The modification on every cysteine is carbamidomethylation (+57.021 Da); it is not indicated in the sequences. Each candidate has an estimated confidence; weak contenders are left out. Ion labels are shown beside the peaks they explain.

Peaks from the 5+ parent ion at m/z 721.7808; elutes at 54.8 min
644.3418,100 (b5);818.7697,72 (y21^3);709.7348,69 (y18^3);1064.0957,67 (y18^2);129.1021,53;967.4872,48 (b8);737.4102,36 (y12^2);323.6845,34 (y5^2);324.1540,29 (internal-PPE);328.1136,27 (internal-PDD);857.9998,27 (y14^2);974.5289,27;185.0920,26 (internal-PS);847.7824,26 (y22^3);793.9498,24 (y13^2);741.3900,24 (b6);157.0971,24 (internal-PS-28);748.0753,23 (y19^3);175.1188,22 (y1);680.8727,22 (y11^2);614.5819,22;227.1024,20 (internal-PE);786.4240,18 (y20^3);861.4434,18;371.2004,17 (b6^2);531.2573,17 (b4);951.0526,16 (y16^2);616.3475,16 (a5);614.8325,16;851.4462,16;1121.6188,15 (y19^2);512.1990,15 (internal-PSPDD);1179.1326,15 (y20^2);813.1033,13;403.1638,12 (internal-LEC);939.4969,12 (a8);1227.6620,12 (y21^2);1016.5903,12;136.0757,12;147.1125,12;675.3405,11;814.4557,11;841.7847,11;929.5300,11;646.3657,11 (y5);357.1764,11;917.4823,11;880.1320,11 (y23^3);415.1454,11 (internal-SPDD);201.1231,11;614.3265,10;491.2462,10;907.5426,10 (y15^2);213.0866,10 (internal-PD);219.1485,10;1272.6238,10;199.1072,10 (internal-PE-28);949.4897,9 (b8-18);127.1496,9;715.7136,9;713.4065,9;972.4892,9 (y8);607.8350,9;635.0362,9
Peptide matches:
1) KLECLPPEPSPDDPESVKIIFKLPNDSRVER	99%
Modifications: only the fixed ones; Formula: C159H258N42O51S; Theoretical neutral mass: 3603.8607 Da; Backbone bonds with an ion: 18 of 30; Stretches of unproven order: K1-C4, P7-E8, P14-E15, F21-L23, P24-D26, S27-E30

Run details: The biological source of the sample is Homo sapiens. Conditions of this sample: clinical group: histologically normal; time: fetal; material: ovary; extract: basic reversed-phase peptide fractionation; method: basic reversed-phase fractionation, LTQ Orbitrap Elite; fraction: 21. Proteins were subjected to digestion with trypsin. Tandem mass spectra were obtained by HCD.